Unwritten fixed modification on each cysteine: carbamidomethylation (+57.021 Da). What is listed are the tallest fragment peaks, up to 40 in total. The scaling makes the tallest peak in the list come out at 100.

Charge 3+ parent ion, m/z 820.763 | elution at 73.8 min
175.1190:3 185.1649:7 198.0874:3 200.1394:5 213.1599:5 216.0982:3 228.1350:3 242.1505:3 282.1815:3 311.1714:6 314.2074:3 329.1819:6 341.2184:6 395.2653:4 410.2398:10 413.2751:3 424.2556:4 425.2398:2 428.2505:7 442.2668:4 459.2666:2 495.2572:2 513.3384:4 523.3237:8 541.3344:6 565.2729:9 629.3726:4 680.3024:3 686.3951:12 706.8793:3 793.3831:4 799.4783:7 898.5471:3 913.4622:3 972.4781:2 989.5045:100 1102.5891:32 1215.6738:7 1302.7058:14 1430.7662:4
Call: NIEETLNVFGETGSAVIGGIAVNR
Probability correct: 90%
Lower-ranked matches: none in contention
Elemental formula: C106H174N30O37
Monoisotopic mass: 2459.2656 Da
From protein: Gfo/Idh/MocA family oxidoreductase (GQ588_13370, A0A857DLT1)
Species: Dehalobacter restrictus
Neutral mass: 2459.267 Da
Residues whose order the peaks leave open: N1-I2, E3-V8, F9-A15, G19-I20, A21-N23
Fragment matches: [(175.1190, "y1+"), (200.1394, "a2+"), (228.1350, "b2+"), (329.1819, "a3+"), (459.2666, "y4+"), (629.3726, "y6+"), (686.3951, "y7+"), (799.4783, "y8+"), (898.5471, "y9+"), (913.4622, "b8+")]

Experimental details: The analysed material came from Dehalobacter restrictus. The peptides come from proteins digested with trypsin. MS instrument: Orbitrap Exploris 480 | fragmentation: HCD.